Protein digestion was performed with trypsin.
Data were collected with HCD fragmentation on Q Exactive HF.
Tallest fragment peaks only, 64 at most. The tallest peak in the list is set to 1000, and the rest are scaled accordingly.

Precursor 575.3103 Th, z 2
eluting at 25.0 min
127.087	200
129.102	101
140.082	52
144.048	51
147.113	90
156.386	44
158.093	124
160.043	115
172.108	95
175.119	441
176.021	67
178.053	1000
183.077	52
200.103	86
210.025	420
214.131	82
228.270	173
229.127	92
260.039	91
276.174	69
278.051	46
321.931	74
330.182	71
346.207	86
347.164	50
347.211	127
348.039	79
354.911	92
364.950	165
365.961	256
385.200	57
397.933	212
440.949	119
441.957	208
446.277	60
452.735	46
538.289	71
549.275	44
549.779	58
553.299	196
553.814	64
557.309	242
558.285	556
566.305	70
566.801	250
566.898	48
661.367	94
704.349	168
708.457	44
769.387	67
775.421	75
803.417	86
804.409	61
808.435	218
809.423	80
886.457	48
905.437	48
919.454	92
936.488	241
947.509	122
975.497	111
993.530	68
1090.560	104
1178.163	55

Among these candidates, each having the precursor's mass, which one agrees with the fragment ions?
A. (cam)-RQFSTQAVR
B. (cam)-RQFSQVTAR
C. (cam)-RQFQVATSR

It is B, (cam)-RQFSQVTAR. A count of matched b and y ions gives 6 for A, 10 for B and 6 for C.

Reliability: good, 85%
Fragment assignments: y_1-17 158.09, y_1 175.12, b_1 214.13, y_2-17 229.13, y_3-17 330.18, y_4 446.28, b_7^2 452.74, y_5-17 557.31, b_4-18 558.29, prec-18^2 566.31, prec-17^2 566.80, y_6 661.37, b_5 704.35, a_6 775.42, b_6 803.42, y_7 808.44, b_7-18 886.46, y_8-17 919.45, y_8 936.49, a_8 947.51, b_8 975.50